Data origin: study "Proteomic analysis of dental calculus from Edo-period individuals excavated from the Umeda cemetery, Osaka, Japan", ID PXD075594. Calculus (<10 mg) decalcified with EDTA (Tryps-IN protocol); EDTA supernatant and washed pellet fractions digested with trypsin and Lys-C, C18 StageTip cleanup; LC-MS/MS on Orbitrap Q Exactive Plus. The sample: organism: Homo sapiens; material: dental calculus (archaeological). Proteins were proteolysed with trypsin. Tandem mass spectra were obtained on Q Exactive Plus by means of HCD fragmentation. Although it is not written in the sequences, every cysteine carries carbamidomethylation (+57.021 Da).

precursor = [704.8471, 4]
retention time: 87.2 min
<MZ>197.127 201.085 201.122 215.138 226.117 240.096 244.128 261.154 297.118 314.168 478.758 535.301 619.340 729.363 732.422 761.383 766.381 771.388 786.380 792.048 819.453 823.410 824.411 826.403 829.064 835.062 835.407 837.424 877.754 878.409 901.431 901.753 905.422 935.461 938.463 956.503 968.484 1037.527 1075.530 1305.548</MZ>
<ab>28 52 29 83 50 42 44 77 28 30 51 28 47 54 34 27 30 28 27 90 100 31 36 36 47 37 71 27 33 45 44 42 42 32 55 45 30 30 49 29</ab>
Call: LAEQGMADRVVEACTDLHSIGSTLNK isolated at M+1, 20%; LAEQ(deam)GMADRVVEACTDLHSIGSTLNK, 20%
Fragment matches, taking the likeliest candidate:
y(2) +NK	261.154
y(6)	619.340
y(7) +I	732.422
y(8) +S	819.453
y(9) +H	956.503
y(9)^2	478.758
y(10)^2 +L	535.301
y(20)^3	729.363
y(22)^3 +GM	792.048
y(24)^3 +EQ	877.754
y(25)^3 +A	901.431
b(3) +LAE	314.168
y(2)-NH3	244.128
int TL-H2O	197.127
int AE	201.085
int SI	201.122
int TL	215.138